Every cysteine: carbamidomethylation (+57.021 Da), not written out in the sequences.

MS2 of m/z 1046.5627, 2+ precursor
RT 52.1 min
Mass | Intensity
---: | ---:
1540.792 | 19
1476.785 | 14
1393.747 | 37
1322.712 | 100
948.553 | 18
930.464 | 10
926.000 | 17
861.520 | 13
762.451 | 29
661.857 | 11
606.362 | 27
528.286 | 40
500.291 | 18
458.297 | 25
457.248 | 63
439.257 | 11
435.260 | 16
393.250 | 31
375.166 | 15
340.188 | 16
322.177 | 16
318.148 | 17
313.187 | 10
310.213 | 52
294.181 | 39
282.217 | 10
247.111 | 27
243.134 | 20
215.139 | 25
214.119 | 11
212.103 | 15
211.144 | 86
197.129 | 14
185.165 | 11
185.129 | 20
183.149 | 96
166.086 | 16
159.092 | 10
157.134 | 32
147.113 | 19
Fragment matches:
ion	m/z
y1	147.113
y2	294.181
y3	393.250
y5	606.362
y7	762.451
y8	861.520
y9	948.553
y12	1322.712
y12++	661.857
y13	1393.747
y14	1540.792
b2	243.134
b3	340.188
y14-CH4SO	1476.785
b3-H2O	322.177
b4-H2O	435.260
a2	215.139
IP-CO internal	183.149
IP internal	211.144
PN internal	212.103
VN internal	214.119
VM[+15.9949] internal	247.111
PIV internal	310.213
VNV internal	313.187
VM[+15.9949]A internal	318.148
PNY internal	375.166
PIVM[+15.9949] internal	457.248
PIVM[+15.9949]A internal	528.286
ID: EIPIVM[+15.9949]APNYSVGVNVVFK
Probability correct: 99%
Modifications: oxidation on M6
Molecular formula: C97H154N22O27S
Calculated monoisotopic mass: 2091.1074 Da
Precursor error: +1.6 ppm
Explained intensity: 82%
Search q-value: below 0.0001
Protein's organism: Aliivibrio salmonicida
Order taken from the database: E1-I2, I4-V5, P8-Y10, G13-V14, N15-V16

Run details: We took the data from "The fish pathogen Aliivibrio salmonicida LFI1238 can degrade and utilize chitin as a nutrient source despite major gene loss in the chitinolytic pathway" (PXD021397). Taxonomy: Aliivibrio salmonicida LFI1238. The sample: strain: LFI1238; medium: minimal medium with 1% beta-chitin as sole carbon source; time: mid-exponential phase. The protease here was trypsin. The peptide ions were fragmented by HCD; the mass spectrometer was Q Exactive.